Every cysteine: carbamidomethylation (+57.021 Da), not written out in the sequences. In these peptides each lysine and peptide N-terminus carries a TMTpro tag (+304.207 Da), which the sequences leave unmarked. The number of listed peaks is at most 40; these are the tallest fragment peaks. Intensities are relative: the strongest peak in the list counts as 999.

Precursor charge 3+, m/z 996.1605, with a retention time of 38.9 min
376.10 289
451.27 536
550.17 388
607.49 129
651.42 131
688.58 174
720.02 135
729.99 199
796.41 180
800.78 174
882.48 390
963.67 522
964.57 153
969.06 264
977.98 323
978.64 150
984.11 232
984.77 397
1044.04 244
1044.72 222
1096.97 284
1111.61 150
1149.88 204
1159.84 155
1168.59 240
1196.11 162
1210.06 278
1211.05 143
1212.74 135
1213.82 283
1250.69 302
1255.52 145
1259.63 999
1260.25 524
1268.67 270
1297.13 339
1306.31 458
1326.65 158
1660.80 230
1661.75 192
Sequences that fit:
1. APNTPAS(fo)GANGDGSMSQTQSGSTVK (20%)
2. APNTPASGANGDGS(fo)MSQTQSGSTVK (10%)
Same sequence; the site is what is uncertain.
Explained peaks (best match): y1 (451.27) | y2 (550.17) | y3 (651.42) | y6 (882.48) | y8 (1111.61) | y10 (1326.65) | y21 2+ (1149.88) | y24 2+ (1306.31) | b1 (376.10) | b4 (688.58) | b10 (1213.82) | b10 2+ (607.49) | b15 (1660.80) | b20 2+ (1096.97) | b22 2+ (1168.59) | b24 2+ (1268.67) | y24-H2O 2+ (1297.13) | b19-H2O 2+ (1044.04) | b23-H2O 2+ (1210.06) | b24-H2O 2+ (1259.63) | b15 isotope (1661.75)

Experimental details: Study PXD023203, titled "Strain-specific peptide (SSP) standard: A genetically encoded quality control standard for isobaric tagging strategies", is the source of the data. Biological source: Mus musculus. The protein sample was treated with trypsin for digestion. How were the spectra acquired? On Orbitrap Eclipse, using CID. Low-resolution MS/MS; allow 0.5 m/z on fragment masses.